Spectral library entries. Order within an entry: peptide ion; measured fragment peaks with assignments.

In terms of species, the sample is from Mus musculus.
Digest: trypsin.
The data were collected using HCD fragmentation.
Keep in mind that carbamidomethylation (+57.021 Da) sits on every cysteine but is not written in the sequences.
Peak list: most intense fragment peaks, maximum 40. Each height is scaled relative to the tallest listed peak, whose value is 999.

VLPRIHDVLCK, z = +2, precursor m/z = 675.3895
101.0713 58
110.0716 999 immonium H
120.0811 344
129.1024 859 y1-H2O
130.0863 440 y1-NH3
133.0432 242 immonium C(cam)
136.0756 177
147.1127 568 y1
164.7635 56
164.7707 53
173.1283 129
185.1649 551 a2
197.1284 67
199.1075 68
212.1031 55
213.1598 245 b2
227.1027 73
237.1347 72
246.1812 70
289.1327 159 y2-H2O
290.1159 133 y2-NH3
307.1433 720 y2
310.1697 61
416.2450 460 b7++
420.2267 219 y3
451.7828 76
465.7789 315 b8++
466.3116 61 b4
519.2959 75 y4
569.3135 76 y9++
602.3050 56
619.3301 341 internal-PRIHD
632.3419 56
718.4013 72 internal-PRIHDV
831.4839 865 b7
930.5547 228 b8
1015.6358 213 a9
1043.6333 196 b9
1108.6117 55
1137.6180 198 y9
Match probability: 99%

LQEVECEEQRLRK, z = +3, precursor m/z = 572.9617
102.0554 106 immonium E
129.1025 186 y1-H2O
130.0864 102 y1-NH3
131.1181 621
136.0758 999
147.1129 159 y1
183.1130 120
187.1443 211
192.1020 720
201.1236 308
207.1129 105
208.0970 178
225.1235 237 b2-NH3
229.1185 99
230.0814 102
237.1234 622
242.1499 386 b2
247.1078 307
265.1183 208
350.7321 137 y5++
367.1976 205
495.7435 124
518.6377 121
529.2656 108
559.7903 213 y8++
560.2585 114
582.2888 235
609.7984 270
624.3111 237 y9++
665.3143 192
673.8464 244 y10++
674.3146 527
729.3610 187 y11-H2O++
729.8399 287
738.3667 605 y11++
768.3521 684
793.8840 339 y12-NH3++
802.3973 136 y12++
881.4363 633
982.4838 168
Match probability: 99%

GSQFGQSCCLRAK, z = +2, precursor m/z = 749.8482
101.0713 999 immonium Q
105.0664 51
117.0661 47 a2
120.0810 145 immonium F
127.0504 126 b2-H2O
129.0660 78
129.1024 147 y1-H2O
130.0863 54 y1-NH3
136.0758 216
144.0770 59
145.0608 95 b2
147.1128 85 y1
186.0868 59 internal-GQ
198.0874 89 internal-SQ-H2O
216.0980 98 internal-SQ
218.1501 51 y2
231.1125 71
238.0823 52
248.1393 71
255.1087 240 b3-H2O
259.1080 50
273.1193 187 b3
333.1558 75 internal-QFG
374.2510 116 y3
420.1879 62 b4
487.3355 77 y4
540.2579 82 y9++
613.7909 54 y10++
647.3655 104 y5
669.3091 59 y11-NH3++
766.3320 60
807.3959 176 y6
877.4017 50 y7-NH3
894.4288 425 y7
951.4123 82
1005.4601 51 y8-NH3
1022.4874 108 y8
1062.4825 103 y9-NH3
1079.5084 487 y9
1226.5765 215 y10
Match probability: 99%

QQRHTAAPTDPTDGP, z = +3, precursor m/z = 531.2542
116.0709 999 y1
129.1024 216
130.0865 68
147.1128 71
171.1129 131 internal-PT-CO
173.0922 646 y2
181.0972 122 internal-PT-H2O
199.1079 85 internal-PT
224.1031 149
226.1187 85
261.1558 72
270.1084 175 y3-H2O
296.1241 279 internal-PTD-H2O
314.1345 444 internal-PTD
326.1694 49 b5++
352.6828 81 b6-H2O++
353.1760 51 b6-NH3++
361.6880 81 b6++
371.1560 61 y4-H2O
385.1716 73 internal-APTD
388.2011 104 b7-H2O++
388.6927 64 b7-NH3++
397.2066 135 b7++
413.2256 48 b3
540.3254 82
544.7654 189 b10-H2O++
553.7708 113 b10++
643.3708 67
671.3657 68
694.3730 47 a6
722.3691 104 b6
748.3858 47
765.4120 162 a7
772.4133 85
775.3954 63 b7-H2O
776.3805 123 b7-NH3
793.4063 297 b7
800.4083 102
915.4434 62
1106.5342 121 b10
Match probability: 99%